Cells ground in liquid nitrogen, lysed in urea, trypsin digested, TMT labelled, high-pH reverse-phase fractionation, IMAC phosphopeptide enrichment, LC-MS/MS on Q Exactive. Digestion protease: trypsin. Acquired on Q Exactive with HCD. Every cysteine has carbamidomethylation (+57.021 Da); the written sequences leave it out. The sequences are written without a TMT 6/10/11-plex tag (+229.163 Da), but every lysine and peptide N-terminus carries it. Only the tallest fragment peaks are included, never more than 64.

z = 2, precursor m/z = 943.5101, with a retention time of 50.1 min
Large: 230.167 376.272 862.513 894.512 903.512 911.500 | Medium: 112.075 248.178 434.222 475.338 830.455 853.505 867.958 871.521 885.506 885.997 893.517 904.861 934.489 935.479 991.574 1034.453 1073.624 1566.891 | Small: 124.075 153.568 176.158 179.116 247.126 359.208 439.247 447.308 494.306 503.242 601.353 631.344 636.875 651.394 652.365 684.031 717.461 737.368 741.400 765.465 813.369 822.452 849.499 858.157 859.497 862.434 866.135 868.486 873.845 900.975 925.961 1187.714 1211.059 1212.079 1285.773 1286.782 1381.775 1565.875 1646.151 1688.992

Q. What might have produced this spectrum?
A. GM[Oxidation]S[Phospho]VLELNELVK, 0.99

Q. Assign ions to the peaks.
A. y1 376.272, y2 475.338, y4 717.461, y7 1073.624, y9 1285.773, b2 434.222, b5 813.369, b3-H3PO4 503.242, prec-H3PO4²⁺ 894.512, prec-CH4SO²⁺ 911.500, prec-H2O²⁺ 934.489, whole tag 230.167, y9 M+1 1286.782

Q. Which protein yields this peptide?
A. Large ribosomal subunit protein bL12 (rplL, Q97EG8), residues 12 to 23.

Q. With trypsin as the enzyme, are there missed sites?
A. Missed sites: 0.

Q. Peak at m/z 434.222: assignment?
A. m/z 434.222 corresponds to b2, i.e. the first 2 residues (GM), charge 1+.

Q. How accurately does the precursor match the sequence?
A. Compared with the calculated m/z (943.5092), the error amounts to +1.0 ppm.